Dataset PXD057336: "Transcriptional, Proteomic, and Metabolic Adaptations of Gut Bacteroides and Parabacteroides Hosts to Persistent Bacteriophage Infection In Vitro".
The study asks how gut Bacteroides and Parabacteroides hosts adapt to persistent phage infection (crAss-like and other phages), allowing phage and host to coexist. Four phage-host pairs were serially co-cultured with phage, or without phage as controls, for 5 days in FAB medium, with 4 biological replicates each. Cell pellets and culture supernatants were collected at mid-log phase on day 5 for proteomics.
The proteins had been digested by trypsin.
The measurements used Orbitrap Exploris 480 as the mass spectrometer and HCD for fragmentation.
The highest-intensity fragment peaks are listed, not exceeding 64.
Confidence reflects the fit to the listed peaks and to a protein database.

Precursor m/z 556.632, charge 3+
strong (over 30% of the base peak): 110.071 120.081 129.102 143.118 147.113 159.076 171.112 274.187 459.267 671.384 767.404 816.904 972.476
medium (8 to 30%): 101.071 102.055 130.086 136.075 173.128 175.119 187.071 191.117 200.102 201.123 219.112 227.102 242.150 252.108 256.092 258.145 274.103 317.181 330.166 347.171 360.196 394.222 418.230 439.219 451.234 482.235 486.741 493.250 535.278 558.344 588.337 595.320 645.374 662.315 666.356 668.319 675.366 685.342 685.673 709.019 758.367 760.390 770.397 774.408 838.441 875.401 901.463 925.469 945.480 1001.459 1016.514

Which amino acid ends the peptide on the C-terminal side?
Arginine, written R.

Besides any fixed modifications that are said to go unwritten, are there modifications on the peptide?
No, none.

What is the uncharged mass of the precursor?
The m/z less the proton mass (1.00728), all multiplied by 3, is 1666.874 Da.

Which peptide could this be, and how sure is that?
KYRPTTFESVVGQR
How sure: firm
Other contenders: -

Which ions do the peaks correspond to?
175.119 [y1], 360.196 [y3], 459.267 [y4], 645.374 [y6], 774.408 [y7], 770.397 [y13^2], 101.071 [immonium Q], 102.055 [immonium E], 120.081 [immonium F], 136.075 [immonium Y]

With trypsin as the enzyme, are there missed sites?
1, after K1.

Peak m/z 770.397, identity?
Ion y13^2 is the peak at m/z 770.397: the last 13 residues (YRPTTFESVVGQR), charge 2+.

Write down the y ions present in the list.
y1, y3, y4, y6, y7 and y13.

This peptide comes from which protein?
DNA polymerase III subunit gamma/tau (dnaX_2, A0A6N2XAE0, Bacteroides intestinalis), residues 10 to 23 (not unique: other genes encoding it, 1).